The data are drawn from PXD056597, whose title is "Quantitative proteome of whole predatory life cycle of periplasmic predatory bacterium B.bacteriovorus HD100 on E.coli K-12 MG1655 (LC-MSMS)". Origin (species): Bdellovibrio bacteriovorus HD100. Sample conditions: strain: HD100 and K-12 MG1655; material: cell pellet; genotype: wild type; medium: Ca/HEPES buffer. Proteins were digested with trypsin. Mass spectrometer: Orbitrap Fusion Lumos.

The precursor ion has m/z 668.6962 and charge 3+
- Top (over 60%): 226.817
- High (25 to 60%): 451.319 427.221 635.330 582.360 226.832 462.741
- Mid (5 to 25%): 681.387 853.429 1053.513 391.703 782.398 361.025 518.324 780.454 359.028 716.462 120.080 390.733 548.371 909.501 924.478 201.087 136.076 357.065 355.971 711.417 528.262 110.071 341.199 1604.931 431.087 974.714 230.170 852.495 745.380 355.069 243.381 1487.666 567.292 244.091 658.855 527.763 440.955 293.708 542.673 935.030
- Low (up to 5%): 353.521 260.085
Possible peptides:
* [+304.2071]-TNDFAAEVAAQMK[+304.2071]: 99%
Molecular formula: C75[13C]14H144N18[15N]4O27S | Monoisotopic mass: 2003.0643 Da | Intensity explained: 29% | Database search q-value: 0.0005 | From protein: Elongation factor Ts (tsf, P61331) | Residues: 294-306 | Organism: Bdellovibrio bacteriovorus | Precursor neutral mass: 2003.067 Da | Order not fixed by the main ion series: T1-D3, A9-Q11
Matched peaks: y1 451.319, y2 582.360, y5 852.495, b3 635.330, b4 782.398, b5 853.429, b6 924.478, b7 1053.513, Imm-F 120.080